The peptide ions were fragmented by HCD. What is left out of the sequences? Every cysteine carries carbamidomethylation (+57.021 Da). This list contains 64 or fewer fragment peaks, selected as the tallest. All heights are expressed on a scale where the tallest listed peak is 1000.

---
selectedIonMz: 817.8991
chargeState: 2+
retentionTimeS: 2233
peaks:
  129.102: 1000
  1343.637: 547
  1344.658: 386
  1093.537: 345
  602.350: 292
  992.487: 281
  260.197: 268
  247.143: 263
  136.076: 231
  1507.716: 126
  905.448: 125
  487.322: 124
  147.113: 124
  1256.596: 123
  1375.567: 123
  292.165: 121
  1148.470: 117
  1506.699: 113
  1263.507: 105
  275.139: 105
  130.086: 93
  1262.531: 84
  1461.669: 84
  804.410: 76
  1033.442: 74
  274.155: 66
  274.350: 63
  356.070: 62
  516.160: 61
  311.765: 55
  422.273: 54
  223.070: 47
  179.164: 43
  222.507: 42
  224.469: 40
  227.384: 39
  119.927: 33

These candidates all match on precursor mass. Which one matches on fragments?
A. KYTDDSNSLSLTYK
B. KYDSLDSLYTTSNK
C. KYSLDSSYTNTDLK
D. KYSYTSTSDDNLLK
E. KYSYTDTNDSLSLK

Choose D, KYSYTSTSDDNLLK. Match counts for b and y ions: 4 for A, 4 for B, 6 for C, 14 for D and 8 for E.

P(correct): 0.99
Labelled peaks: y1 147.11, y2 260.20, y4 487.32, y5 602.35, y7 804.41, y8 905.45, y9 992.49, y10 1093.54, y11 1256.60, y12 1343.64, y13 1506.70, b2 292.17, b9 1033.44, b10 1148.47, y1-H2O 129.10, y1-NH3 130.09, b2-H2O 274.16, b2-NH3 275.14, immonium Y 136.08, y13 13C 1507.72